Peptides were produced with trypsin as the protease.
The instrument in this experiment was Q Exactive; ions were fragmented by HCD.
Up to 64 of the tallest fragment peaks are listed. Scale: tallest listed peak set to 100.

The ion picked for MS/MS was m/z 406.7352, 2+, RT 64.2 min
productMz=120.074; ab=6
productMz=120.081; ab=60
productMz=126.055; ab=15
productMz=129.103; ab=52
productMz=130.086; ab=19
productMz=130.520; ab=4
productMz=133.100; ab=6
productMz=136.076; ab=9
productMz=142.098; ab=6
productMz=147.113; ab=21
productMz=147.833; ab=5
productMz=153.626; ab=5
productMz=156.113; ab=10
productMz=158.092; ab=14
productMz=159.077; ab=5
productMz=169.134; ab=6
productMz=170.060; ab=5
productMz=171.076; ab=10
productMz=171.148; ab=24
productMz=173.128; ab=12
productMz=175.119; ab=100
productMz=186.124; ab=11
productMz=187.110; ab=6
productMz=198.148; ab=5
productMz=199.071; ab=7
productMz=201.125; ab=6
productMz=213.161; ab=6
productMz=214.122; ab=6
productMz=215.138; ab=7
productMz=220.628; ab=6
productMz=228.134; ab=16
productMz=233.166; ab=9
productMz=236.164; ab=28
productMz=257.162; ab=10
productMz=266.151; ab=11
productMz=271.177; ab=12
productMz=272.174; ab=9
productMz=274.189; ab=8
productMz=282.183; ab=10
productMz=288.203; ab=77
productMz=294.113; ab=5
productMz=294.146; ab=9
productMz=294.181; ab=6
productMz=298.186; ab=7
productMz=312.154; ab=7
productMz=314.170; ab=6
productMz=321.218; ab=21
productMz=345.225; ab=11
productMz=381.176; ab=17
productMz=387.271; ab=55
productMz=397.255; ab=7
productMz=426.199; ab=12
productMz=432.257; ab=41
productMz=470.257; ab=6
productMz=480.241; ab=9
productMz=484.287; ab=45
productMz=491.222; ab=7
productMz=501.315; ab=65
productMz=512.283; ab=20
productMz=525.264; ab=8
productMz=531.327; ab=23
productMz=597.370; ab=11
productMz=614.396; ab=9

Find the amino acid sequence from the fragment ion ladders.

The precursor ion (m/z 406.7352, charge 2+) has a neutral mass of 811.456 Da.

The y ions, taken from the C-terminus, build up from water plus a proton (19.018):
y1 175.119: +156.101 = R
y2 288.203: +113.084 = L/I
y3 387.271: +99.068 = V
y4 501.315: +114.044 = N
y5 614.396: +113.081 = L/I
MH+ minus the last y ion: 198.07 = residues left unassigned

b ladder (N-terminus first), start = proton (1.007):
b 199.071: +198.064 = residues left unassigned
b 312.154: +113.083 = L/I
b 426.199: +114.045 = N
b 525.264: +99.065 = V
Delta (MH+ - H2O - last b): 269.19 = a mass that would fit L/I + R

From these steps alone: [198.064 Da]LNVLR. L stands for leucine or isoleucine, which have the same mass.

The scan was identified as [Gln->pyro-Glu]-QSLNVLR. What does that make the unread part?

[Gln->pyro-Glu]-QS accounts for the 198.064 gap (calc. 198.064).
Its calculated mass is 811.455 Da, and the precursor gives 811.456.

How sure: very strong
Fragment ions:
y1-NH3+	158.092
a2+	171.076
SL-CO internal	173.128
y1+	175.119
b2+	199.071
SL internal	201.125
VL internal	213.161
LN internal	228.134
y2-NH3+	271.177
y2+	288.203
b3-H2O+	294.146
b3+	312.154
y3+	387.271
b4+	426.199
y4-NH3+	484.287
y4+	501.315
b5+	525.264
y5-NH3+	597.370
y5+	614.396